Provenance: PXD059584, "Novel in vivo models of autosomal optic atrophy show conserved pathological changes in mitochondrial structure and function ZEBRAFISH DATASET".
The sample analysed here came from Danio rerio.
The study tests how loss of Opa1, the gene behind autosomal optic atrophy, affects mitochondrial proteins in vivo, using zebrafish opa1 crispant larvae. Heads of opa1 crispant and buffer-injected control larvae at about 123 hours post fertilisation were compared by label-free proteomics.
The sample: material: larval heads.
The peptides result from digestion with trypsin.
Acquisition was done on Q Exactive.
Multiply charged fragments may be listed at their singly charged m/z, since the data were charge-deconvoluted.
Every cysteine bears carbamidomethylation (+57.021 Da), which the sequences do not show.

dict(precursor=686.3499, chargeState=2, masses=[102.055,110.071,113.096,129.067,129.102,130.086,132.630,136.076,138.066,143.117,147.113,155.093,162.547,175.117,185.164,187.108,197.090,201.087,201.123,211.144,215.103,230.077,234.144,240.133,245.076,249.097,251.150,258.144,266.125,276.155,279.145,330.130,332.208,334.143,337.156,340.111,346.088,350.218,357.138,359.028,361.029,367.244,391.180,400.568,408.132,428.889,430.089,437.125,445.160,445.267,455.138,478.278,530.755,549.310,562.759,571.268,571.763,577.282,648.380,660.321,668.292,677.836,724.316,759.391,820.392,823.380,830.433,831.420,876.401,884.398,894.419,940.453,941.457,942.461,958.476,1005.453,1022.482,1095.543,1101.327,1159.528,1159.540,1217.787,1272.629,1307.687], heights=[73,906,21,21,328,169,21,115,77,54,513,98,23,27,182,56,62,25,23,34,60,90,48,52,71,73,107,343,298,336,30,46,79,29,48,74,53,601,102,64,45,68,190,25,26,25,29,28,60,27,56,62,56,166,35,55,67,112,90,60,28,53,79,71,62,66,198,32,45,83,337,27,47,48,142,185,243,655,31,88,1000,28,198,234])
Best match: VLHQAVM(ox)SVDEK
Assignment confidence: 99%
Modifications: oxidation on M7 | Error: -0.8 ppm | Bond coverage: 10 of 11 | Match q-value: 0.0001 | Observed mass: 1370.685 Da
Peak labels: 147.113 y1; 276.155 y2; 391.180 y3; 577.282 y5; 724.316 y6; 823.380 y7; 894.419 y8; 1022.482 y9; 1159.540 y10; 1272.629 y11; 350.218 b3; 478.278 b4; 549.310 b5; 648.380 b6; 129.102 y1-H2O; 130.086 y1-NH3; 258.144 y2-H2O; 660.321 y6-CH4SO; 759.391 y7-CH4SO; 876.401 y8-H2O; 958.476 y9-CH4SO; 1005.453 y9-NH3; 1095.543 y10-CH4SO; 571.268 y10-H2O^2; 571.763 y10-NH3^2; 332.208 b3-H2O; 185.164 a2; 677.836 precursor-NH3^2; 187.108 int SV; 215.103 int VD; 245.076 int DE; 251.150 int LH; 266.125 int HQ; 334.143 int VM(ox)S; 102.055 E immonium; 110.071 H immonium